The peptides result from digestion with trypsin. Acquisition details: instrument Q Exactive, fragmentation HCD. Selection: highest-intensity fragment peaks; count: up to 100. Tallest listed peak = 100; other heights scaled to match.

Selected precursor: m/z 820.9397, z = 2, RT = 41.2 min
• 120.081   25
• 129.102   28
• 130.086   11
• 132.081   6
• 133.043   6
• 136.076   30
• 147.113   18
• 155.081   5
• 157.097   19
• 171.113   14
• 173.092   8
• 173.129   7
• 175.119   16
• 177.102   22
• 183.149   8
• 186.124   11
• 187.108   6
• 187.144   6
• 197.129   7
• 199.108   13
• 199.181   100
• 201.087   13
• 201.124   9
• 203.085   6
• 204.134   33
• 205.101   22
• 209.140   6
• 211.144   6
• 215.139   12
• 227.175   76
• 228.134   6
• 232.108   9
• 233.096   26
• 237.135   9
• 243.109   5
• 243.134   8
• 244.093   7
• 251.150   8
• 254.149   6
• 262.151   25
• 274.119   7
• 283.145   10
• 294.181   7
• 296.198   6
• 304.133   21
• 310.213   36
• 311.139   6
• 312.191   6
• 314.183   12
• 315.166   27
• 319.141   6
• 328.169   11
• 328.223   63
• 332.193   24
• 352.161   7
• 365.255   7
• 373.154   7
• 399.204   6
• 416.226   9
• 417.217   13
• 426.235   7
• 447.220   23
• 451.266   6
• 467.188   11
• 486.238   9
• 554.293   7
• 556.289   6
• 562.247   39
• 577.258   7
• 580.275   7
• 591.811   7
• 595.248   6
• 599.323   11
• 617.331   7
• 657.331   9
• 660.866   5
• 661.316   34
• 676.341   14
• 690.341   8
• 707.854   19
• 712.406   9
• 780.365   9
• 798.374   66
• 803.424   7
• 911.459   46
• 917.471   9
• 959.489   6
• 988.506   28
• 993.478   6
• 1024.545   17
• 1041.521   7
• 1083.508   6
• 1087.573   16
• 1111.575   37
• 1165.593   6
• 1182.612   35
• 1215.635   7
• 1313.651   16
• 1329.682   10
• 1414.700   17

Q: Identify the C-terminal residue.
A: Lysine (K).

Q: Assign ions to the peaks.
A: 147.113 is y1 +K, 204.134 is y2 +G, 332.193 is y3 +Q, 447.220 is y4 +D, 562.247 is y5 +D, 661.316 is y6 +V, 798.374 is y7 +H, 911.459 is y8 +L, 1024.545 is y9 +L, 1111.575 is y10 +S, 556.289 is y10^2, 1182.612 is y11 +A, 591.811 is y11^2, 1313.651 is y12 +M, 657.331 is y12^2, 1414.700 is y13 +T, 707.854 is y13^2, 227.175 is b2 +LL, 328.223 is b3 +T, 617.331 is b6 +MAS, 129.102 is y1-18, 130.086 is y1-17, 186.124 is y2-18, 187.108 is y2-17, 314.183 is y3-18, 315.166 is y3-17, 780.365 is y7-18, 1165.593 is y11-17, 310.213 is b3-18, 599.323 is b6-18, 712.406 is b7-18, 199.181 is a2, 173.129 is int(SL-28), 187.144 is int(LT-28), 197.129 is int(LT-18), 201.124 is int(SL), 203.085 is int(MA), 205.101 is int(TM-28), 209.140 is int(HV-28), 215.139 is int(LT), 233.096 is int(TM), 237.135 is int(HV), 244.093 is int(DQ), 251.150 is int(LH), 304.133 is int(TMA), 352.161 is int(HVD), 417.217 is int(LTMA), 451.266 is int(SLLH), 467.188 is int(HVDD)

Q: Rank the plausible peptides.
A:
#1 LLTMASLLHVDDQGK, 99%
Likely interfering peptide: TPINQVANIIAEDSR, charge 2, m/z 820.93; its peaks: 175.119 is y1, 199.108 is b2, 262.151 is y2, 312.191 is b3, 426.235 is b4, 554.293 is b5, 577.258 is y5, 690.341 is y6, 803.424 is y7, 917.471 is y8, 988.506 is y9, 1087.573 is y10, 1215.635 is y11, 1329.682 is y12